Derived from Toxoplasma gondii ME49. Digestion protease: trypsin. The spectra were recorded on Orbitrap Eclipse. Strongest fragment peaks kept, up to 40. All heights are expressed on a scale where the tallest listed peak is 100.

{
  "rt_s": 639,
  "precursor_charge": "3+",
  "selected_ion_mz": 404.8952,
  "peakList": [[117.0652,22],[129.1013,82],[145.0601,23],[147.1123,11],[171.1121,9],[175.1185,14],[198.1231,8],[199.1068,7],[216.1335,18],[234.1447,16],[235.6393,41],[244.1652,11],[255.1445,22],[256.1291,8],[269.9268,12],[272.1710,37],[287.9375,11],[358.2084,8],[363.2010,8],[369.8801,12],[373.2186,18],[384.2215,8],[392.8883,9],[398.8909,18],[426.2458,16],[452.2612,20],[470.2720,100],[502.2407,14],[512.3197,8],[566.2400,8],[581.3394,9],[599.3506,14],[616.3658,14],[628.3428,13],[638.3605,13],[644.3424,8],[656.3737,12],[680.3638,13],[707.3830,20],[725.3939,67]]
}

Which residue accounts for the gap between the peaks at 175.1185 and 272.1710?
The observed gap, 97.0525, agrees with the residue mass of proline (P), 97.0528.

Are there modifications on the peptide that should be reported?
No, none to report.

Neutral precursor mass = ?
Multiplying (m/z − 1.00728) by 3 gives a neutral mass of 1211.664 Da.

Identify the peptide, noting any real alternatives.
SGSKKPGTPTPR, probability 99%

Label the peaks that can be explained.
[(117.07, "a2"), (145.06, "b2"), (171.11, "internal TP-CO"), (175.12, "y1"), (198.12, "internal SK-H2O"), (199.11, "internal TP"), (216.13, "internal SK"), (235.64, "y4(2+)"), (255.14, "y2-NH3"), (256.13, "internal PGT"), (272.17, "y2"), (363.20, "y7(2+)"), (373.22, "y3"), (384.22, "internal KPGT"), (398.89, "precursor-H2O(3+)"), (452.26, "y4-H2O"), (470.27, "y4"), (628.34, "y6"), (707.38, "y7-H2O"), (725.39, "y7")]

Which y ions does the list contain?
y1, y2, y3, y4, y6 and y7.

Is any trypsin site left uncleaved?
missed=1; after K4.